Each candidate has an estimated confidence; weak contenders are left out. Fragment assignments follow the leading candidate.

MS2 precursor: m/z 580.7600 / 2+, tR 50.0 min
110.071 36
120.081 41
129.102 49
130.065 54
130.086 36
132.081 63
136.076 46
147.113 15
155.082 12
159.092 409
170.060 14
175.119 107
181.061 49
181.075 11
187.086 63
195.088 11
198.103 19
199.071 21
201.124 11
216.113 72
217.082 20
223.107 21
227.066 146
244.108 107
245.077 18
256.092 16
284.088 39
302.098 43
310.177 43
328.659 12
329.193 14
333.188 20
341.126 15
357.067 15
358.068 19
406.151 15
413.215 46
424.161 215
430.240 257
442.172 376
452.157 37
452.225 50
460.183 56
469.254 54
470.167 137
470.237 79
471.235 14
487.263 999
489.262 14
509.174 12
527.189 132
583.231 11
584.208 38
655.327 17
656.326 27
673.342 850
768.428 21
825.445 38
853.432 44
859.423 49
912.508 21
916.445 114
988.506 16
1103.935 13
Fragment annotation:
155.082	int(GP)
159.092	W immonium
175.119	y1
216.113	int(GW-CO)
217.082	a2
227.066	b2-H2O
244.108	int(GW)
245.077	b2
284.088	b3-H2O
302.098	b3
328.659	y6-NH3²⁺
333.188	y3
413.215	y4-NH3
430.240	y4
469.254	y5-H2O
470.167	b4-H2O
470.237	y5-NH3
487.263	y5
655.327	y6-H2O
673.342	y6
859.423	y7
916.445	y8
Ranked matches: {"EDGWWGPGTR": "99%"}
Modified residues: none | Chemical formula: C52H69N15O16 | Mass error: +0.7 ppm | Explained intensity: 66% | Source protein: Epoxide hydrolase 1 (EPHX1, P07099) | Species: Homo sapiens | Residues the ladder does not order: E1-D2, G8-T9

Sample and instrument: Origin (species): Homo sapiens. Fragmentation technique: HCD.